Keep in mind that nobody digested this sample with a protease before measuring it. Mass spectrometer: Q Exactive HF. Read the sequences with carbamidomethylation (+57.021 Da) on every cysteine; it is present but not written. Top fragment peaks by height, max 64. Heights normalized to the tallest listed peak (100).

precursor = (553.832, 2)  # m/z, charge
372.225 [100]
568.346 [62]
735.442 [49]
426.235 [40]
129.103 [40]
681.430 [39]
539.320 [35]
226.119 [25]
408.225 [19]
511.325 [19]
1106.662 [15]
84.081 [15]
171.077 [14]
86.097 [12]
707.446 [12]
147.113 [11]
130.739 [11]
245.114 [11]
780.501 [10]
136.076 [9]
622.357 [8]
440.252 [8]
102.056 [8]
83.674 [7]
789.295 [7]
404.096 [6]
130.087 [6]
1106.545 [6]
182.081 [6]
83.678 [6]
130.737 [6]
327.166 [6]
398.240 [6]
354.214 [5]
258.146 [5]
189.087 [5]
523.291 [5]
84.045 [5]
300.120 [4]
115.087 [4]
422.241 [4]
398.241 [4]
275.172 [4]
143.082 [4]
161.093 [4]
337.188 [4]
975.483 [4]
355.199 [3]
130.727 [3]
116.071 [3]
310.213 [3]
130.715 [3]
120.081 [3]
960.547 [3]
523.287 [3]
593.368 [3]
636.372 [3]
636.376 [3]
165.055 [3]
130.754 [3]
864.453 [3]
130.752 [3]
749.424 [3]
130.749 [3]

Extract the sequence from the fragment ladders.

Precursor m/z = 553.832, charge = 2+, neutral mass = 1105.649 Da.

y-ion series, C-terminus onward, starting at 19.018 (water plus a proton):
y1 147.113: +128.095 = K
y2 275.172: +128.059 = Q
y3 372.225: +97.053 = P
y5 568.346: +196.121 = a gap that could be P + V
y6 681.430: +113.084 = L/I
y7 780.501: +99.071 = V
Intact peptide (MH+) less the final y ion: 326.16 = an unassigned stretch

b ions, from the N-terminus, starting at a proton (1.007):
b ion 327.166: +326.159 = an unassigned stretch
b ion 426.235: +99.069 = V
b ion 539.320: +113.085 = L/I
b ion 636.372: +97.052 = P
b ion 735.442: +99.070 = V
b ion 960.547: +225.105 = a gap that could be P + Q
Gap between the last b ion and the whole peptide (MH+, less water): 128.10 = K

From these steps alone: {326.159}VLPVPQK. L is written for L/I.

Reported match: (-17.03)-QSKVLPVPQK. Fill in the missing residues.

Gap 326.159 -> (-17.03)-QSK (326.159)
Whole peptide: calculated 1105.650 Da, measured 1105.649.

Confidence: very high, 99%
Assigned peaks: y3+ at 372.225, y5+ at 568.346, b7+ at 735.442, b4+ at 426.235, y1-H2O+ at 129.103, y6+ at 681.430, b5+ at 539.320, int(PQ) at 226.119, b4-H2O+ at 408.225, a5+ at 511.325, parent+ at 1106.662, imm. K-NH3 at 84.081, a2+ at 171.077, imm. L/I at 86.097, a7+ at 707.446, y1+ at 147.113, y7+ at 780.501, y1-NH3+ at 130.087, b3+ at 327.166, a4+ at 398.240, y3-H2O+ at 354.214, y2-NH3+ at 258.146, a1+ at 84.045, int(PVPQ) at 422.241, y2+ at 275.172, y3-NH3+ at 355.199, int(VLP) at 310.213, b9+ at 960.547, b6+ at 636.372